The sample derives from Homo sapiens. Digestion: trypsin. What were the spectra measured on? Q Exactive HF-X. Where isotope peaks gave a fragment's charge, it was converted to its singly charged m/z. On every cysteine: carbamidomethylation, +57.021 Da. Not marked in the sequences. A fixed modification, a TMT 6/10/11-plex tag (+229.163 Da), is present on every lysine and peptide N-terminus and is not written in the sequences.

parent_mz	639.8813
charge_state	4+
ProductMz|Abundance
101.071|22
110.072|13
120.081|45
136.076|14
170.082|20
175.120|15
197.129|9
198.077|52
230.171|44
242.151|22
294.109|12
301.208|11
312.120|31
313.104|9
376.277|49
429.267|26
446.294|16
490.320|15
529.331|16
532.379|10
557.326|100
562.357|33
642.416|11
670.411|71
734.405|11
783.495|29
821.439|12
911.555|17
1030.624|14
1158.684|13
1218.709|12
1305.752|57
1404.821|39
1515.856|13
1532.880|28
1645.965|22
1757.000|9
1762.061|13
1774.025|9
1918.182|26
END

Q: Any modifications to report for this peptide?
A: None.

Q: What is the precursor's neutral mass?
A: By the relation M = (m/z − 1.00728) × 4, M is 2555.496 Da.

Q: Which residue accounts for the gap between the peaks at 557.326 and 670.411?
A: Gap: 113.085 | Match: leucine or isoleucine (L/I) | Residue mass: 113.084

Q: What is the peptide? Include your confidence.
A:
1) AQQLLQLQVFQLQQEKR - confident

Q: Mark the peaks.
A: [(175.12, "y1"), (532.38, "y2"), (1030.62, "y6"), (1158.68, "y7"), (1305.75, "y8"), (1404.82, "y9"), (1532.88, "y10"), (1645.97, "y11"), (1774.03, "y12"), (301.21, "b1"), (429.27, "b2"), (557.33, "b3"), (670.41, "b4"), (783.50, "b5"), (911.56, "b6"), (1515.86, "y10-NH3"), (1757.00, "y12-NH3"), (529.33, "a3"), (642.42, "a4"), (242.15, "int(QL)"), (101.07, "immonium Q"), (120.08, "immonium F"), (230.17, "cleaved tag")]